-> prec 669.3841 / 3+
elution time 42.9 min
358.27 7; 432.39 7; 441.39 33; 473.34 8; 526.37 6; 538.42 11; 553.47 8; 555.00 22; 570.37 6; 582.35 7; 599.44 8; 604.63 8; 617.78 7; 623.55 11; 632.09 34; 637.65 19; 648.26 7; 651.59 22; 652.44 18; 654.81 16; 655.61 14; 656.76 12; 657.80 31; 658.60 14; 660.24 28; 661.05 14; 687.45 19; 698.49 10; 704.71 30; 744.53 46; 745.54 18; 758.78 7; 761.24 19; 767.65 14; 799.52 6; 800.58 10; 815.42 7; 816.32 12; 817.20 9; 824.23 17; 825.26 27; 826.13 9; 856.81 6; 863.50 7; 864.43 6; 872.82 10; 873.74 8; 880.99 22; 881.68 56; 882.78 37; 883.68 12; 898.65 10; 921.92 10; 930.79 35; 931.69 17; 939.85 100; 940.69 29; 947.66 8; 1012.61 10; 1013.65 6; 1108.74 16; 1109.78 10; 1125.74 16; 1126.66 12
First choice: KNDQIVTVGGIHGTIINVK - high
Error: -0.8 ppm | Share of listed intensity explained: 59% | Bond coverage: 16 of 18
Assigned peaks:
358.27: b3
441.39: y8(2+)
473.34: y4
526.37: y10(2+)
582.35: b5-NH3
599.44: b5
604.63: y12(2+)
632.09: b12(2+)
651.59: b13-H2O(2+)
687.45: y6
698.49: b6
704.71: y14(2+)
744.53: y7
745.54: y7 13C
761.24: y15(2+)
767.65: b15(2+)
799.52: b7
824.23: b16(2+)
825.26: y16(2+)
863.50: y8-H2O
880.99: b17(2+)
881.68: y8
898.65: b8
930.79: b18(2+)
939.85: y18(2+)
1012.61: b10
1013.65: b10 13C
1108.74: y11
1109.78: y11 13C
1125.74: b11
1126.66: b11 13C

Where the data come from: The sample: run type: fraction series; organism: Methanosaeta and Candidatus Velamenicoccus archaeovorus (enrichment culture); material: cells; medium: methanogenic medium with limonene as carbon source; fraction: gel slice 10. The digestion used trypsin. Mass spectrometer LTQ Orbitrap Velos, fragmentation CID. Low-resolution MS/MS; allow 0.5 m/z on fragment masses.